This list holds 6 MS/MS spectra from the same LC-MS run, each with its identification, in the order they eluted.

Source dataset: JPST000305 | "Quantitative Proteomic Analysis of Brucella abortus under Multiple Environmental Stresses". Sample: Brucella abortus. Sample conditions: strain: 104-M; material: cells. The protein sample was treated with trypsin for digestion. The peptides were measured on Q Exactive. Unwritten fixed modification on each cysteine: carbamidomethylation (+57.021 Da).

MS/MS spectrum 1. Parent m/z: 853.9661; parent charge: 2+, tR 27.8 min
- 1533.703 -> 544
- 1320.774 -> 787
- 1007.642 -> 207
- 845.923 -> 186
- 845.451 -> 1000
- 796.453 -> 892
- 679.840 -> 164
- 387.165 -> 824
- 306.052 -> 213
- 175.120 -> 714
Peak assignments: 175.120 = y1 +R; 1007.642 = y10; 1320.774 = y13 +PSE; 796.453 = y15^2 +RD; 387.165 = b3 +DRD; 845.451 = p-NH3^2
Peptide candidates: {"DRDPSEAPAGVKPVIR": "probable, 90%"}

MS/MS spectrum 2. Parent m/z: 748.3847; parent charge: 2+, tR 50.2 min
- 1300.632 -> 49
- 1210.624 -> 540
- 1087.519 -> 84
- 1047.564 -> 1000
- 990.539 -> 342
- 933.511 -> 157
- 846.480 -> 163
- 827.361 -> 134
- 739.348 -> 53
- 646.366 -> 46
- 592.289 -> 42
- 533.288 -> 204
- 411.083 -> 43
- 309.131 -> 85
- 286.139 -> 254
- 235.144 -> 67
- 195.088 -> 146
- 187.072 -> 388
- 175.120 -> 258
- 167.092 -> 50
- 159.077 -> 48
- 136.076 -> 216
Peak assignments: 175.120 = y1 +R; 533.288 = y5; 646.366 = y6 +I; 846.480 = y8 +VT; 933.511 = y9 +S; 990.539 = y10 +G; 1047.564 = y11 +G; 1210.624 = y12 +Y; 187.072 = b2 +GE; 286.139 = b3 +V; 159.077 = a2; 136.076 = imm(Y)
Peptide candidates: {"GEVYGGSVTIGMAVR": "secure, 99%"}

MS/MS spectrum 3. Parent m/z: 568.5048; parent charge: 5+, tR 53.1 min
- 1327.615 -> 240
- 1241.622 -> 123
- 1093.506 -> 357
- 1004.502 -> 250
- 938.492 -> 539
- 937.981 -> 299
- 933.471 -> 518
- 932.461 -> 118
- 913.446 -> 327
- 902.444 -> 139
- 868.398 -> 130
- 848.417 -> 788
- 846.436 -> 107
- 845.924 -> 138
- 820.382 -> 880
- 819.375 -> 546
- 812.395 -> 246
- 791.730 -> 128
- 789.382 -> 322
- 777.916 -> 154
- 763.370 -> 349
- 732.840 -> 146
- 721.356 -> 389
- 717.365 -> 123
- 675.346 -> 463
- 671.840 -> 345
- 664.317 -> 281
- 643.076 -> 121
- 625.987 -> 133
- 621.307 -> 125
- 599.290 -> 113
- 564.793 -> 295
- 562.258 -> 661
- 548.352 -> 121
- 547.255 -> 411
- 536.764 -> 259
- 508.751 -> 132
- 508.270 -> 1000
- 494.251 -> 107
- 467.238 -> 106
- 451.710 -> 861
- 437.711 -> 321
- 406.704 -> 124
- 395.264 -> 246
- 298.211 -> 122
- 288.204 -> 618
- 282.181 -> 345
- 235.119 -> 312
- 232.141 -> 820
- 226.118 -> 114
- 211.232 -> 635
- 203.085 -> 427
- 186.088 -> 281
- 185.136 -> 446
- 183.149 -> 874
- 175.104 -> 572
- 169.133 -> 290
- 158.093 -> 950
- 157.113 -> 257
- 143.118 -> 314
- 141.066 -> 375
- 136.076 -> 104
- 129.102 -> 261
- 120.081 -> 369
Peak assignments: 232.141 = y2 +GR; 562.258 = y6; 675.346 = y7 +L; 812.395 = y8 +H; 406.704 = y8^2; 913.446 = y9 +T; 1241.622 = y13; 621.307 = y13^2; 671.840 = y14^2 +T; 777.916 = y16^2 +IV; 938.492 = y19^2 +AHL; 791.730 = y24^3; 158.093 = y1-NH3; 129.102 = a2
Peptide candidates: {"VGLPVSHADSAHLIVTGTGLTHLGSADGR": "probable, 90%"}

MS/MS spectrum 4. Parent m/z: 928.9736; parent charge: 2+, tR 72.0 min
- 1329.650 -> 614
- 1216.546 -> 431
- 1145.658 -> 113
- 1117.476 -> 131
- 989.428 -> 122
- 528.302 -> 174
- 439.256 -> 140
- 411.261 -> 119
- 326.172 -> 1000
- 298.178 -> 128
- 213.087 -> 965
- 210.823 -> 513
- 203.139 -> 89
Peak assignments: 203.139 = y2 +IA; 528.302 = y5 +PDI; 989.428 = b8; 1117.476 = b9 +Q; 1216.546 = b10 +V; 1329.650 = b11 +I; 326.172 = internal IPD; 439.256 = internal IPDI
Peptide candidates: {"DKLQEMEDQVIPDIIA": "probable, 90%"}

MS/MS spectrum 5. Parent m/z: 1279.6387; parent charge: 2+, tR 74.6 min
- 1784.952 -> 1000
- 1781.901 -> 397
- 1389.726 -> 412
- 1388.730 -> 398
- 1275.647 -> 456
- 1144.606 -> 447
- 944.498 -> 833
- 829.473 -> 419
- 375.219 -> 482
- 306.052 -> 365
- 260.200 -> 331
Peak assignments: 260.200 = y2 +LK; 375.219 = y3 +D; 829.473 = y8; 944.498 = y9 +D; 1144.606 = y11 +TV; 1275.647 = y12 +M; 1388.730 = y13 +L; 1784.952 = y17; 1389.726 = y13 iso1
Peptide candidates: {"VASEGENSPADILMTVDAGNLVDLK": "probable, 90%"}

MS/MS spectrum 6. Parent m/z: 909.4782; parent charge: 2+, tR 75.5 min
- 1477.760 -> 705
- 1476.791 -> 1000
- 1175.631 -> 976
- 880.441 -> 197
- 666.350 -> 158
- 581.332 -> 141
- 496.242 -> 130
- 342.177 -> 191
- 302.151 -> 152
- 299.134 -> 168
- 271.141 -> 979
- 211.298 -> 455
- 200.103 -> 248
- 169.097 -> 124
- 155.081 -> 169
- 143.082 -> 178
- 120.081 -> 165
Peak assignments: 666.350 = y6; 1175.631 = y11; 1476.791 = y14 +PGF; 143.082 = b2 +AA; 271.141 = b3 +Q; 342.177 = b4 +A; 155.081 = internal PG; 169.097 = internal AP; 200.103 = internal AQ; 302.151 = internal PGF; 581.332 = internal PAEIVA; 120.081 = imm(F)
Peptide candidates: {"AAQAPGFPAEIVAVFSDK": "probable, 90%"}